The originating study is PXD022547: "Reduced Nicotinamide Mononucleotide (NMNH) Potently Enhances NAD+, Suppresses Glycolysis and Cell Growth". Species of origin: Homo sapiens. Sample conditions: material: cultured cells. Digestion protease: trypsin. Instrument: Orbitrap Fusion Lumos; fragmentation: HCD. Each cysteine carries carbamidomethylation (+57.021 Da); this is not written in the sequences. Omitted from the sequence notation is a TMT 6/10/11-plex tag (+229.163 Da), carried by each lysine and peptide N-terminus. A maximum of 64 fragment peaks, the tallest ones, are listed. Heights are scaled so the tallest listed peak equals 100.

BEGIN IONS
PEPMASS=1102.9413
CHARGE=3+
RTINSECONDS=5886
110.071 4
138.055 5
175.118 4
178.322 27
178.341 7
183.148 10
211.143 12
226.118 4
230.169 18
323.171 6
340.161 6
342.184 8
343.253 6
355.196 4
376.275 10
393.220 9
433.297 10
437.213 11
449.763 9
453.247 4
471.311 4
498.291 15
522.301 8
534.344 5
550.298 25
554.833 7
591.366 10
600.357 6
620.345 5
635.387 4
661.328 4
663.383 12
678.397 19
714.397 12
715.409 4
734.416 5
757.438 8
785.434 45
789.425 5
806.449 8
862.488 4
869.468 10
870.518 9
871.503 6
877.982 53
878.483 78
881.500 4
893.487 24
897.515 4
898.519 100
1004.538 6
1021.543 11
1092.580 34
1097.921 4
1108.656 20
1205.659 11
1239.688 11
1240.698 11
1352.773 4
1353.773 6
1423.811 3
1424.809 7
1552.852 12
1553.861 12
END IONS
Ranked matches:
#1 IQENALPLMLAEPPQNLIAQSQSGTGK | 99%
Calculated monoisotopic mass: 3305.8059 Da; Error: -1.2 ppm; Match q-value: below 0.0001; From protein: ATP-dependent RNA helicase DDX19B (DDX19B, Q9UMR2); Position in protein: 118-144; Neutral mass: 3305.802 Da; Stretches of unproven order: P7-L8, P13-L17
Fragment ions: internal LP-CO (183.148) | internal LP (211.143) | internal PQ (226.118) | whole tag (230.169) | internal PPQ (323.171) | internal PQN (340.161) | internal PLM (342.184) | b1 (343.253) | y1 (376.275) | y2 (433.297) | internal PPQN (437.213) | internal PQNL (453.247) | b2 (471.311) | y3 (534.344) | internal PPQNL (550.298) | y4 (591.366) | b3 (600.357) | internal PPQNLI (663.383) | y5 (678.397) | b4 (714.397) | a5 (757.438) | b5 (785.434) | y6-NH3 (789.425) | y6 (806.449) | y15-NH3^2 (869.468) | a6 (870.518) | y15^2 (877.982) | y15^2 13C (878.483) | b6-NH3 (881.500) | y7 (893.487) | b6 (898.519) | y8 (1021.543) | y9 (1092.580) | b8 (1108.656) | y10 (1205.659) | b9 (1239.688) | b9 13C (1240.698) | b10 (1352.773) | b10 13C (1353.773) | b11 (1423.811) | b12 (1552.852) | b12 13C (1553.861)